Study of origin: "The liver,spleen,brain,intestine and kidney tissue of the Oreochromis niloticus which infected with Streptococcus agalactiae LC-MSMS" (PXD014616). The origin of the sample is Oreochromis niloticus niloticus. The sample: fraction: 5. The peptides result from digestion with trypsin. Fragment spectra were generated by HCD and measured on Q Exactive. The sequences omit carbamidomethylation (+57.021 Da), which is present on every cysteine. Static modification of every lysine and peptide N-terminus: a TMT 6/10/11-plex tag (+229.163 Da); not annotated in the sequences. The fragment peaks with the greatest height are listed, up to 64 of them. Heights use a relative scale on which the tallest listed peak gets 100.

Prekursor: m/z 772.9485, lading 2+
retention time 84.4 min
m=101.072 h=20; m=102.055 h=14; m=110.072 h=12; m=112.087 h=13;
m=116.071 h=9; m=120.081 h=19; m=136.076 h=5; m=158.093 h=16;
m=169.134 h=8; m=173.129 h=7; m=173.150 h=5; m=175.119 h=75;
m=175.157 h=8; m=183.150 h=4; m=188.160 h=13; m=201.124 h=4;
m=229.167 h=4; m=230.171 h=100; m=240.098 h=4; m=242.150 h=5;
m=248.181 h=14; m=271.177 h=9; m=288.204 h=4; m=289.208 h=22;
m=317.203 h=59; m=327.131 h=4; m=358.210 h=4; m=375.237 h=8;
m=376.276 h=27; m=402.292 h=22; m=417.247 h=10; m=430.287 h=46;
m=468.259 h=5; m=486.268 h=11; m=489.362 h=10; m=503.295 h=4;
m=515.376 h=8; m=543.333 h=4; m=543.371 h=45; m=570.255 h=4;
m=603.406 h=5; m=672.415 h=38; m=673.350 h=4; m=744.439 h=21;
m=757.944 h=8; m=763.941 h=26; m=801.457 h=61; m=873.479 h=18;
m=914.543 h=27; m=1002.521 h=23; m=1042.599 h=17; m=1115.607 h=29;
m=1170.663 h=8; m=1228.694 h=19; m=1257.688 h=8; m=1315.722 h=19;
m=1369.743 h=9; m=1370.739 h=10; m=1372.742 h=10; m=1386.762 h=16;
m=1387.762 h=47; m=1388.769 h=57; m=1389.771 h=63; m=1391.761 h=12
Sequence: SLLEEIQQSLR (0.65); SILEEIQQSLR (0.30)
Measured neutral mass: 1543.882 Da
Peak annotations, assuming the first: y1 = 175.119, y2 = 288.204, y3 = 375.237, y4 = 503.295, y6 = 744.439, y7 = 873.479, y8 = 1002.521, y9 = 1115.607, y10 = 1228.694, b1 = 317.203, b2 = 430.287, b3 = 543.371, b4 = 672.415, b5 = 801.457, b6 = 914.543, b7 = 1042.599, b8 = 1170.663, b9 = 1257.688, y1-17 = 158.093, y2-17 = 271.177, y3-17 = 358.210, y4-17 = 486.268, a1 = 289.208, a2 = 402.292, a3 = 515.376, precursor-18^2 = 763.941, int. SL-28 = 173.129, int. SL = 201.124, int. IQ = 242.150, imm. Q = 101.072, imm. E = 102.055, imm. R-17 = 112.087, whole tag = 230.171